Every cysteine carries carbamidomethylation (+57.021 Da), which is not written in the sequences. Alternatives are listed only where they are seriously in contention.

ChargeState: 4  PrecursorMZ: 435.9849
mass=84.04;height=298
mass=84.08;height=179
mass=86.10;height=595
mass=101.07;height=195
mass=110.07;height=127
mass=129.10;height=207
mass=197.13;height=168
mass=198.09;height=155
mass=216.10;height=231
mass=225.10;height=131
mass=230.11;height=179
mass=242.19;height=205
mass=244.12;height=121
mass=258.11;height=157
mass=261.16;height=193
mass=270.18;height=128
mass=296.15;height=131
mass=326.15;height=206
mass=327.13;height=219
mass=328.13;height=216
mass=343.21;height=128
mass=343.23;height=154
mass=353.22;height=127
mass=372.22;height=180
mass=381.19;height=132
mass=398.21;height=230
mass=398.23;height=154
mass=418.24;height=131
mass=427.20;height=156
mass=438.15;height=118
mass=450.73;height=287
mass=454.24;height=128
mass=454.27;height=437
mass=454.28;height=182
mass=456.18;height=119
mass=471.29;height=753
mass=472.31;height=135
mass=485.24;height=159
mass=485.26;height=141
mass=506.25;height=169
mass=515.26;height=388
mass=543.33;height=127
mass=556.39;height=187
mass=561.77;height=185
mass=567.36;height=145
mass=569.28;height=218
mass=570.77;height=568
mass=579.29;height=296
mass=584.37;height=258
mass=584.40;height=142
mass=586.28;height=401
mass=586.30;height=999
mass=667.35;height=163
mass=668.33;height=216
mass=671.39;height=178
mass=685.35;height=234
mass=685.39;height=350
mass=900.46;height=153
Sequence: KLTQIQESQVTSHNK
Reliability: 99%
Modifications: none | Elemental formula: C73H125N23O26 | Bond coverage: 8 of 14 | Neutral mass: 1739.910 Da | Order not fixed by the main ion series: K1-L2, Q6-E7, S8-V10, S12-H13, N14-K15
Peak identities:
| m/z | ion |
|---|---|
| 261.16 | y2 |
| 485.24 | y4 |
| 586.30 | y5 |
| 900.46 | y8 |
| 450.73 | y8++ |
| 579.29 | y10++ |
| 242.19 | b2 |
| 343.23 | b3 |
| 471.29 | b4 |
| 584.37 | b5 |
| 381.19 | y3-NH3 |
| 667.35 | y6-H2O |
| 668.33 | y6-NH3 |
| 398.21 | y7-H2O++ |
| 506.25 | y9-H2O++ |
| 570.77 | y10-NH3++ |
| 454.27 | b4-NH3 |
| 198.09 | SQ-H2O internal |
| 216.10 | SQ internal |
| 225.10 | SH internal |
| 230.11 | TQ internal |
| 258.11 | QE internal |
| 84.08 | imm(K-NH3) |
| 86.10 | imm(L/I) |
| 101.07 | imm(Q) |
| 110.07 | imm(H) |

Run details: The sample was sourced from Homo sapiens. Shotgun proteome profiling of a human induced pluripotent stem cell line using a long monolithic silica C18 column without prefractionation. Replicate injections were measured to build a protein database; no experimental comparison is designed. Recorded for this sample: material: induced pluripotent stem cells; strain: 32R1-P32. Digestion of the proteins employed trypsin. Instrument: TripleTOF 5600.